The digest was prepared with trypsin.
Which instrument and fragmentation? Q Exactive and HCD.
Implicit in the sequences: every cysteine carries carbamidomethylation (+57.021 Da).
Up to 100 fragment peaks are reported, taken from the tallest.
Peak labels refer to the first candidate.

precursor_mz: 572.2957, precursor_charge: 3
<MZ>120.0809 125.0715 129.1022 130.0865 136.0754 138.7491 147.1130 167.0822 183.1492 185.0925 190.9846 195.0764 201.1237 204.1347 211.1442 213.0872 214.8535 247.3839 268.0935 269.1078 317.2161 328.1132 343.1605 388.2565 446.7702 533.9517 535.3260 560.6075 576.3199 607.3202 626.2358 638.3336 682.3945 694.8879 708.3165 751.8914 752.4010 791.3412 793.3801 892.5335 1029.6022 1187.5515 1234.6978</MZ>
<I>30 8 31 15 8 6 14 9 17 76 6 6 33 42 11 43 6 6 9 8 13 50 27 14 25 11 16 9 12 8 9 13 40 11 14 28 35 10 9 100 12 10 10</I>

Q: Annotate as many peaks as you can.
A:
147.1130 → y1
204.1347 → y2
317.2161 → y3
388.2565 → y4
535.3260 → y5
682.3945 → y6
892.5335 → y8
446.7702 → y8^2
1029.6022 → y9
751.8914 → y13^2
533.9517 → y14^3
213.0872 → b2
328.1132 → b3
129.1022 → y1-H2O
130.0865 → y1-NH3
195.0764 → b2-H2O
185.0925 → a2
183.1492 → PL-CO internal
211.1442 → PL internal
269.1078 → MH internal
343.1605 → DIN internal
576.3199 → PLFFA internal
708.3165 → PDINMH internal
120.0809 → immonium F

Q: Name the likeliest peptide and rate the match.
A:
#1 DPDINMHPLFFALGK, 99%